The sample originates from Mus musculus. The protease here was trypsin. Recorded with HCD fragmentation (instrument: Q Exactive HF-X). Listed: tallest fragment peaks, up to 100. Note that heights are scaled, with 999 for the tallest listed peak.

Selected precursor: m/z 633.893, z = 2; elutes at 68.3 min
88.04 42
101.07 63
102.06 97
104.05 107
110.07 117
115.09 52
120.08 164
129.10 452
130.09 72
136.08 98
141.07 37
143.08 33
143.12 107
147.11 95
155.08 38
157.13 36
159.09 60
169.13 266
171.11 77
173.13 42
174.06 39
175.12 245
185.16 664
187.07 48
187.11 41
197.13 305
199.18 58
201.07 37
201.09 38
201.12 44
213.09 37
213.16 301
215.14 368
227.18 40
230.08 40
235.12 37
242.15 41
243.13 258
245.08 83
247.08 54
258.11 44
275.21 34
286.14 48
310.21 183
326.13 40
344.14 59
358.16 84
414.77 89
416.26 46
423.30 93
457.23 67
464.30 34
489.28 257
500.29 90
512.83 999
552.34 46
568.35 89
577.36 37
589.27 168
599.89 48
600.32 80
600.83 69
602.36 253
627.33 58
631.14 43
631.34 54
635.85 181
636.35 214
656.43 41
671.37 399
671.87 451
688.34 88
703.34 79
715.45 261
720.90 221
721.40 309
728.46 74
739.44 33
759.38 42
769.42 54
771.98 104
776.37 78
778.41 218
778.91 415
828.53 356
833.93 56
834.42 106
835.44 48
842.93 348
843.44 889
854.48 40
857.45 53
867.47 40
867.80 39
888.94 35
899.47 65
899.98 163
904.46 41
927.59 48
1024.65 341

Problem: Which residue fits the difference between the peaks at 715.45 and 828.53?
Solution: It works out to 113.08, which fits leucine or isoleucine (L/I) (residue mass 113.08).

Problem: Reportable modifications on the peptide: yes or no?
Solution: None.

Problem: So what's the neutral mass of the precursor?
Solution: 1265.771 Da; that is (m/z − 1.00728) times 2.

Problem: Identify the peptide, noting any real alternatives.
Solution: LEPVLLLGKER 0.99

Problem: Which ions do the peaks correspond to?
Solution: immonium E (102.06), y1 (175.12), a2 (215.14), b2 (243.13), internal PVL (310.21), y7(2+) (414.77), internal PVLL (423.30), y8(2+) (464.30), y4 (489.28), y9(2+) (512.83), b5 (552.34), y10-H2O(2+) (568.35), y10(2+) (577.36), y5 (602.36), y6 (715.45), y7 (828.53), y8 (927.59), y9 (1024.65)

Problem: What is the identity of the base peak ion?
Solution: Peak m/z 512.83 -> y9(2+): the last 9 residues (PVLLLGKER), charge 2+.

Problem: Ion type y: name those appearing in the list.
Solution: y1, y4, y5, y6, y7, y8, y9 and y10.

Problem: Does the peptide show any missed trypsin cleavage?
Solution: 1 left uncut: after K9.